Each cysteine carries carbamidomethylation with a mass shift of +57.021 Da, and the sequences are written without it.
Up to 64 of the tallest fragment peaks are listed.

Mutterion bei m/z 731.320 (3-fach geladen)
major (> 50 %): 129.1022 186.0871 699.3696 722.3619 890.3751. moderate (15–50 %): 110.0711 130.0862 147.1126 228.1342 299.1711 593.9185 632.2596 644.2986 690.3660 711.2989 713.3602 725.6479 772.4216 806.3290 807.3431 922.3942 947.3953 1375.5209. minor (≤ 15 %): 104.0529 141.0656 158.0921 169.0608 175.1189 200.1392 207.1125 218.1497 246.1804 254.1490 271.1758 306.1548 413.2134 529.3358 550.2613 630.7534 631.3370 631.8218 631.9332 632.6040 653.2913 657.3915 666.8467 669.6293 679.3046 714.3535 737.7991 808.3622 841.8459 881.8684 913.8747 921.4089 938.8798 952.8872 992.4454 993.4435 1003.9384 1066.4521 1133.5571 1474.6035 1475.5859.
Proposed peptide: ANINPAHVDSED[Dehydrated]HMESNMAK
Assignment confidence: 0.35
Close rivals: ANINPAHVDSE[Dehydrated]DHMESNMAK [0.20]; ANINPAHVDS[Dehydrated]EDHMESNMAK [0.20]
Neutral mass: 2190.938 Da
Annotated peaks for the first candidate: 147.1126 y1 +K, 218.1497 y2 +A, 550.2613 y5 +SNM, 679.3046 y6 +E, 630.7534 y11++, 1375.5209 y12 +D, 1474.6035 y13 +V, 737.7991 y13++, 806.3290 y14++ +H, 841.8459 y15++ +A, 890.3751 y16++ +P, 631.9332 y17+++ +N, 1003.9384 y18++ +I, 669.6293 y18+++, 186.0871 b2 +AN, 299.1711 b3 +I, 413.2134 b4 +N, 922.3942 b17++, 129.1022 y1-H2O, 130.0862 y1-NH3, 200.1392 y2-H2O, 881.8684 y16-NH3++, 938.8798 y17-NH3++, 169.0608 b2-NH3, 913.8747 b17-NH3++, 158.0921 a2, 271.1758 a3, 725.6479 precursor-NH3+++, 228.1342 internal NI, 306.1548 internal PAH, 104.0529 imm M, 110.0711 imm H

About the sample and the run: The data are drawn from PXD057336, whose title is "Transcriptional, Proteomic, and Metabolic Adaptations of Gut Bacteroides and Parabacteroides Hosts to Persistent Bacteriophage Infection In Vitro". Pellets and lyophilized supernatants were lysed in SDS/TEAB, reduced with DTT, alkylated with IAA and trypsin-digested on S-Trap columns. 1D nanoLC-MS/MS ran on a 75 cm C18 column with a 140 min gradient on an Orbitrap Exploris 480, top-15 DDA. Digestion: trypsin. Acquired on Orbitrap Exploris 480 with HCD.